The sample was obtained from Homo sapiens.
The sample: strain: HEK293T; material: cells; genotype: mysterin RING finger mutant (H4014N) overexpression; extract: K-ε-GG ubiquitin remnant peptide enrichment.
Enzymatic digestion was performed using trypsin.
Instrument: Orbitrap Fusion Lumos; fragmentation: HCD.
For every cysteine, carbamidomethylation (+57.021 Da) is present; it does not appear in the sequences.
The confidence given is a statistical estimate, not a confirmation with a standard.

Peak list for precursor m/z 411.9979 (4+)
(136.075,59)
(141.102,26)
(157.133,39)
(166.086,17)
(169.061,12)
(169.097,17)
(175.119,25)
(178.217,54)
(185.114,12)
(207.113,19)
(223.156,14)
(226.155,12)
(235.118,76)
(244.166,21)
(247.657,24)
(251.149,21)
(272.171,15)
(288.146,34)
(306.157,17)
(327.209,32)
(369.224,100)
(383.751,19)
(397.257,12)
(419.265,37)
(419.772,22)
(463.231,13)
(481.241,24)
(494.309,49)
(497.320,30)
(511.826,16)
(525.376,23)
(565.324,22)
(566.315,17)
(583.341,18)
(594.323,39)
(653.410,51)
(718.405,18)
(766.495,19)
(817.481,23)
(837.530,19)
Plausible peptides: {"HPALFK(+114.04)AIGVKPPR": "99%"}
Explained intensity: 50% | Taxon: Homo sapiens | Observed mass: 1643.962 Da | Order not shown by the fragments: H1-P2, L4-F5, G9-V10
Ion assignments:
(136.075,59) [?]
(141.102,26) [PA-CO internal]
(157.133,39) [?]
(166.086,17) [?]
(169.061,12) [?]
(169.097,17) [PA internal]
(175.119,25) [y1]
(178.217,54) [?]
(185.114,12) [y3(2+)]
(207.113,19) [?]
(223.156,14) [?]
(226.155,12) [KP internal]
(235.118,76) [b2]
(244.166,21) [?]
(247.657,24) [?]
(251.149,21) [?]
(272.171,15) [y2]
(288.146,34) [b3-H2O]
(306.157,17) [b3]
(327.209,32) [y6(2+)]
(369.224,100) [y3]
(383.751,19) [y7(2+)]
(397.257,12) [?]
(419.265,37) [y8(2+)]
(419.772,22) [?]
(463.231,13) [?]
(481.241,24) [?]
(494.309,49) [?]
(497.320,30) [y4]
(511.826,16) [?]
(525.376,23) [?]
(565.324,22) [?]
(566.315,17) [b5]
(583.341,18) [?]
(594.323,39) [?]
(653.410,51) [y6]
(718.405,18) [?]
(766.495,19) [y7]
(817.481,23) [?]
(837.530,19) [y8]